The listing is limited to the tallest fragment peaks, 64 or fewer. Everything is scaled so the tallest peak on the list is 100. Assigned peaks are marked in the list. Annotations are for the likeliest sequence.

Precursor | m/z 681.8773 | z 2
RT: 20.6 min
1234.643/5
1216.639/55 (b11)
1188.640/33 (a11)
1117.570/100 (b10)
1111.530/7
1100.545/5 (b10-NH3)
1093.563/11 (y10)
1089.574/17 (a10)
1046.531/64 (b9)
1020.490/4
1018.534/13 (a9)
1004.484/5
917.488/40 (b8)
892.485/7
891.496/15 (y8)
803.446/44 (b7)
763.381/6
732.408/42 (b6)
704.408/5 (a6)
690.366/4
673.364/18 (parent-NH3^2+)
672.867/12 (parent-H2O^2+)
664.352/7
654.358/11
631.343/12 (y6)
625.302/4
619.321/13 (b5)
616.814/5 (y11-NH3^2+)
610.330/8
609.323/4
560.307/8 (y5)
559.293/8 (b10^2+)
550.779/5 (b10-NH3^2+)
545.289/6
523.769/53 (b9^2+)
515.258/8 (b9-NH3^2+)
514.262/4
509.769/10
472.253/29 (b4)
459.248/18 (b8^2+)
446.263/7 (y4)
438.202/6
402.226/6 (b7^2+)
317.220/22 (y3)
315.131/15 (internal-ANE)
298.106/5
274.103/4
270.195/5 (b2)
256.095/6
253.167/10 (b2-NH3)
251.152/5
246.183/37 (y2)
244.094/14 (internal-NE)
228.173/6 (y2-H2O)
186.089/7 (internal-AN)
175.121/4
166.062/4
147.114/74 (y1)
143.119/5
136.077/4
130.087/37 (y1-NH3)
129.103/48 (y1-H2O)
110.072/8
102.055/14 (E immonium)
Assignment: LRSDFIANEAVK (high)
Calculated mass: 1361.7303 Da | Precursor error: +7.1 ppm | Neutral mass: 1361.740 Da

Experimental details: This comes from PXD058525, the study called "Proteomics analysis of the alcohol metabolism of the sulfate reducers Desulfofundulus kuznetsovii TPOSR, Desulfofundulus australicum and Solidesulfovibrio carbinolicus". Recorded for this sample: material: cells; genotype: wild type; treatment: electron donor: methanol; dose: 20 mM; medium: sulfate basal medium with cobalt and vitamin B12; time: mid-exponential phase. The protein sample was treated with trypsin for digestion. Spectra from Orbitrap Exploris 480, fragmentation method HCD.